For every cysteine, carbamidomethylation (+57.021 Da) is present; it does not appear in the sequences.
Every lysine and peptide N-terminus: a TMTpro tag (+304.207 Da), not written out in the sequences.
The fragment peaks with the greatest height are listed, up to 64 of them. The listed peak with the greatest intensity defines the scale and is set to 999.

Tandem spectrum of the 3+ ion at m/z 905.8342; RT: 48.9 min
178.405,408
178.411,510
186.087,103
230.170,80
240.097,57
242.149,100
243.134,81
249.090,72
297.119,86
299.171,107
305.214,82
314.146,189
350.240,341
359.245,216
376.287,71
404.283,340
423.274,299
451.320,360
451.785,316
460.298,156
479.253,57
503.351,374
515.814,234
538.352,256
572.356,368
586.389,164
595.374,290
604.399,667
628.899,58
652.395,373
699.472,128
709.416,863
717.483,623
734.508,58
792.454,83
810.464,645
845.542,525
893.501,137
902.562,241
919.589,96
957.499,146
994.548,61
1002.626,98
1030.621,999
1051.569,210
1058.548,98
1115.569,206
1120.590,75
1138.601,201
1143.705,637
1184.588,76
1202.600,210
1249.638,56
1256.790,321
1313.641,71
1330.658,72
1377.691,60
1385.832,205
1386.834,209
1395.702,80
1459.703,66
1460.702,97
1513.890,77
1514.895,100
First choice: VVTLQGQIIEQSGTM[+15.9949]TGGGSK
How sure: 99%
Lower-ranked matches: nothing close
Mods: oxidation on M15 | Mass error: +1.4 ppm | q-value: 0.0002 | Protein match: Structural maintenance of chromosomes protein 4 (SMC4, Q9NTJ3) | Measured neutral mass: 2714.481 Da | Order not fixed by the main ion series: none
Assigned peaks: {"186.087": "int QG", "242.149": "int LQ", "243.134": "int IE", "249.090": "int TM[+15.9949]", "299.171": "int LQG", "305.214": "intact tag", "314.146": "int QGQ", "376.287": "a1", "404.283": "b1", "451.320": "y1", "479.253": "y7++", "503.351": "b2", "538.352": "y2", "586.389": "b3-H2O", "595.374": "y3", "604.399": "b3", "652.395": "y4", "699.472": "b4-H2O", "709.416": "y5", "717.483": "b4", "792.454": "y6-H2O", "810.464": "y6", "845.542": "b5", "893.501": "y7-CH4SO", "902.562": "b6", "957.499": "y7", "994.548": "y8-CH4SO", "1002.626": "a7", "1030.621": "b7", "1051.569": "y9-CH4SO", "1058.548": "y8", "1115.569": "y9", "1138.601": "y10-CH4SO", "1143.705": "b8", "1184.588": "y10-H2O", "1202.600": "y10", "1256.790": "b9", "1313.641": "y11-NH3", "1330.658": "y11", "1385.832": "b10", "1386.834": "b10 isotope", "1395.702": "y12-CH4SO", "1459.703": "y12", "1460.702": "y12 isotope", "1513.890": "b11", "1514.895": "b11 isotope"}

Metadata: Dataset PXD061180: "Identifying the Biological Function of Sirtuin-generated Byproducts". The biological source of the sample is Homo sapiens. Experimental condition: strain: HCT116; material: cell lysate; extract: soluble fraction after 48-58 °C heat gradient; multiplexed treatments: water control, O-acetyl-ADP-ribose, ADP-ribose, nicotinamide, NAD, AMP (1 mM each). Cleaved with trypsin. Fragmentation: HCD; instrument: Orbitrap Fusion Lumos.